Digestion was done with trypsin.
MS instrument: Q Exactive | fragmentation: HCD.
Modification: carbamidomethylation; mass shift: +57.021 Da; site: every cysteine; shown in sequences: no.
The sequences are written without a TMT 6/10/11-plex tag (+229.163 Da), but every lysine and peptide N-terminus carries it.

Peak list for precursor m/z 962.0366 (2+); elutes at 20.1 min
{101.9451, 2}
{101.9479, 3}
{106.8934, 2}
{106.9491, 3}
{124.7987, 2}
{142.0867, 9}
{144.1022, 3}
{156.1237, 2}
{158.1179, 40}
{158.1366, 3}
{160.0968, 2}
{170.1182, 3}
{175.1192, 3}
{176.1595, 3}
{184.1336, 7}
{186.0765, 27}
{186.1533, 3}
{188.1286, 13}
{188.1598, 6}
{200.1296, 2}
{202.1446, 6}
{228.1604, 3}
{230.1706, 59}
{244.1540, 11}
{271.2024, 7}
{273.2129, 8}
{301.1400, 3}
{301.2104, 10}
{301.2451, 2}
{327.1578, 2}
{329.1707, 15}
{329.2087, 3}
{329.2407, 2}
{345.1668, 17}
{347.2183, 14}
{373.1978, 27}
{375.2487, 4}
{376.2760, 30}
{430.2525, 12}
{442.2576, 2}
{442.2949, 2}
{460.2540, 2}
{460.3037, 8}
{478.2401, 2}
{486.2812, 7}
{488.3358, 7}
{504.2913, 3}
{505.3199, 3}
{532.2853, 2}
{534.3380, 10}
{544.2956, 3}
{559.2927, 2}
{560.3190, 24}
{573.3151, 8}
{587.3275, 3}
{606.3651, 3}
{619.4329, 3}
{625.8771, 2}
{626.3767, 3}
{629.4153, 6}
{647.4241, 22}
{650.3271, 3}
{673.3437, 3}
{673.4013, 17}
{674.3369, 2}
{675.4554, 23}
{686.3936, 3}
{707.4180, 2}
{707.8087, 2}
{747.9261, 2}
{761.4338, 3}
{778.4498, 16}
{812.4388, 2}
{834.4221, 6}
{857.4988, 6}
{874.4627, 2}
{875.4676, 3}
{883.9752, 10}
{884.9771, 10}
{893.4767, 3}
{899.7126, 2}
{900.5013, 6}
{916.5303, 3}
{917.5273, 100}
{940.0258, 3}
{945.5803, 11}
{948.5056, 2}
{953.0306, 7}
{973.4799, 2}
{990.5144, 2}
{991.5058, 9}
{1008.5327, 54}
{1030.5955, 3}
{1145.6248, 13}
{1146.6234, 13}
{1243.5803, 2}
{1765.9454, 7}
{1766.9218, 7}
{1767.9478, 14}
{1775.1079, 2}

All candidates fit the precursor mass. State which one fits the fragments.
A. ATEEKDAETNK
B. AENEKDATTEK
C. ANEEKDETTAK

AENEKDATTEK, labeled B. Count of matched b and y ions: 2 for A, 14 for B and 10 for C.

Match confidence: secure
Matched peaks:
| m/z | ion |
|---|---|
| 230.1706 | tag ion |
| 376.2760 | y1 |
| 778.4498 | y5 |
| 1146.6234 | b6 13C |
| 1145.6248 | b6 |
| 430.2525 | b2 |
| 301.2104 | b1 |
| 573.3151 | b6²⁺ |
| 273.2129 | a1 |
| 953.0306 | precursor-H2O²⁺ |
| 875.4676 | y6-H2O |
| 893.4767 | y6 |
| 505.3199 | y2 |
| 626.3767 | y7²⁺ 13C |
| 673.3437 | b4 |
| 1030.5955 | b5 |
| 606.3651 | y3 |
| 761.4338 | y5-NH3 |
| 544.2956 | b3 |
| 707.4180 | y4 |
| 625.8771 | y7²⁺ |